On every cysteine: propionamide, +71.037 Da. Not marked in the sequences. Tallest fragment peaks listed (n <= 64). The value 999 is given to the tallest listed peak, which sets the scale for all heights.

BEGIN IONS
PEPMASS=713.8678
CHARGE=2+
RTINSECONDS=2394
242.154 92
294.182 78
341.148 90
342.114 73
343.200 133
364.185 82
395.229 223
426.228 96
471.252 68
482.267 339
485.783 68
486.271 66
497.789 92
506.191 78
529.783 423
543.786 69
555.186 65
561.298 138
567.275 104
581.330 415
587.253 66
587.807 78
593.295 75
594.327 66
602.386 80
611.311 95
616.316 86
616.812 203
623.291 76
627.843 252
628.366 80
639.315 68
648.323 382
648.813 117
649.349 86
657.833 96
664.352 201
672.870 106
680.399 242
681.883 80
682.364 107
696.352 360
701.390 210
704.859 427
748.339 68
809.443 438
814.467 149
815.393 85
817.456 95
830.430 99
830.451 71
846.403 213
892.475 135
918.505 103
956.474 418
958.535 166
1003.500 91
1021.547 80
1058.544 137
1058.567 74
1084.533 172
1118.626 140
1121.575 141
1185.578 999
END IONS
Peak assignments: 242.154 [b2+], 294.182 [y2+], 343.200 [b3+], 395.229 [y3+], 471.252 [b4+], 482.267 [y4+], 506.191 [internal TQM[+15.9949]E], 561.298 [y10-CH4SO++], 581.330 [y5+], 593.295 [y10++], 648.323 [y11-H2O++], 648.813 [y11-NH3++], 680.399 [y6+], 704.859 [prec-H2O++], 809.443 [y7+], 846.403 [b7+], 892.475 [y8-CH4SO+], 956.474 [y8+], 1084.533 [y9+], 1185.578 [y10+]
Sequence: IQTQM[+15.9949]EVVSTFK (confidence 0.99)
Chemical formula: C62H103N15O21S
Precursor mass error: +2.6 ppm
Share of listed intensity explained: 50%
Bond coverage: 9 of 11
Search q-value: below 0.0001
Precursor neutral mass: 1425.721 Da
Residues whose order the peaks leave open: I1-Q2, F11-K12

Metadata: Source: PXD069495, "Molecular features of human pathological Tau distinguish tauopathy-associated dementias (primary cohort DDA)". Organism: Homo sapiens. Experimental condition: material: cerebral cortex; clinical group: Alzheimer disease; extract: sarkosyl-insoluble fraction. Digestion of the proteins employed trypsin. Instrument for these spectra: timsTOF Pro.